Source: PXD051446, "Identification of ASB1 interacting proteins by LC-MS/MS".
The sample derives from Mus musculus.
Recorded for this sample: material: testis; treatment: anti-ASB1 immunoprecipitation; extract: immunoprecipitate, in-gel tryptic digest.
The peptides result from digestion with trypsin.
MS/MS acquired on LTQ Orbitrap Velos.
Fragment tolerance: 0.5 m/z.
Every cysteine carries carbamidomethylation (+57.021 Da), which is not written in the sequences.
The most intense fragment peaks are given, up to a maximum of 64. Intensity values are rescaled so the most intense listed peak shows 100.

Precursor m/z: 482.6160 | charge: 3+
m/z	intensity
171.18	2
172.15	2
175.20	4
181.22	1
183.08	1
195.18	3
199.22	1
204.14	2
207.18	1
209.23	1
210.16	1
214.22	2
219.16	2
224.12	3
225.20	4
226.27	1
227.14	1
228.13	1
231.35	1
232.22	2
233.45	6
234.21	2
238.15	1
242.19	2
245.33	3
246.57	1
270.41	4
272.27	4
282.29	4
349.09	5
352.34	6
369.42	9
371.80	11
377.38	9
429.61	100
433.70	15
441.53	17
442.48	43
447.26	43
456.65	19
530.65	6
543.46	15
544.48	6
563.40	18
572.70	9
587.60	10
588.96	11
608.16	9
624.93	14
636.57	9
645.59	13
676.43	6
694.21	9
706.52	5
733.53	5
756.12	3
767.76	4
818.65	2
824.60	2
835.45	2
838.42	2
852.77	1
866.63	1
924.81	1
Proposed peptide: RLSEGR[Methyl]GLPPPPR (60%); alternatively RLSE[Methyl]GRGLPPPPR (25%); alternatively another sequence or form (15%)
These differ only in where the modification sits.
Protein: Scaffold attachment factor B1 (Safb, D3YXK2) | Neutral mass: 1444.826 Da
Peak annotations for the first candidate:
171.18	2	n/a
172.15	2	n/a
175.20	4	y1
181.22	1	n/a
183.08	1	n/a
195.18	3	n/a
199.22	1	n/a
204.14	2	n/a
207.18	1	n/a
209.23	1	n/a
210.16	1	n/a
214.22	2	n/a
219.16	2	n/a
224.12	3	n/a
225.20	4	n/a
226.27	1	n/a
227.14	1	n/a
228.13	1	n/a
231.35	1	n/a
232.22	2	n/a
233.45	6	n/a
234.21	2	n/a
238.15	1	n/a
242.19	2	a2
245.33	3	n/a
246.57	1	n/a
270.41	4	b2
272.27	4	y2
282.29	4	y5²⁺
349.09	5	n/a
352.34	6	y3-NH3
369.42	9	y3
371.80	11	n/a
377.38	9	n/a
429.61	100	n/a
433.70	15	b8-H2O²⁺ or b8-NH3²⁺
441.53	17	n/a
442.48	43	b8²⁺
447.26	43	n/a
456.65	19	n/a
530.65	6	n/a
543.46	15	b5
544.48	6	b5 isotope
563.40	18	y5
572.70	9	n/a
587.60	10	n/a
588.96	11	y11²⁺
608.16	9	n/a
624.93	14	n/a
636.57	9	b12²⁺ or y12-H2O²⁺
645.59	13	y12²⁺
676.43	6	y6
694.21	9	n/a
706.52	5	n/a
733.53	5	y7
756.12	3	n/a
767.76	4	n/a
818.65	2	n/a
824.60	2	n/a
835.45	2	n/a
838.42	2	n/a
852.77	1	n/a
866.63	1	n/a
924.81	1	n/a